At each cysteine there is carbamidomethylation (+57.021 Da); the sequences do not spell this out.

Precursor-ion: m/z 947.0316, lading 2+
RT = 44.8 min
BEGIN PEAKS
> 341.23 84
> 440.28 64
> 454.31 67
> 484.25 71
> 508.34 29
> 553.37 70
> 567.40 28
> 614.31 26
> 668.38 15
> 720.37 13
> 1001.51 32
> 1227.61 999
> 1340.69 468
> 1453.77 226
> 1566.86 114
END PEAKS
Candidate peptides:
* VGAVLILPEGFELAPPDR (90%)
Monoisotopic mass: 1892.0407 Da
Precursor error: +4.2 ppm
Intensity explained: 88%
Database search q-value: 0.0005
Peptide ends: one end was not made by the enzyme
Residues the ladder does not order: V1-V4, P8-E9, G10-E12, L13-A14, P15-R18
Peak assignments:
y4: 484.25
y6 +LA: 668.38
y9 +GFE: 1001.51
y11 +PE: 1227.61
y11++: 614.31
y12 +L: 1340.69
y13 +I: 1453.77
y14 +L: 1566.86
b6: 553.37

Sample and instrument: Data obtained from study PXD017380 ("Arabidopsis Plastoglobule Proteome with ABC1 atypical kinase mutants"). Sample from Arabidopsis thaliana. The enzyme used for digestion was trypsin. Spectrometer: Q Exactive.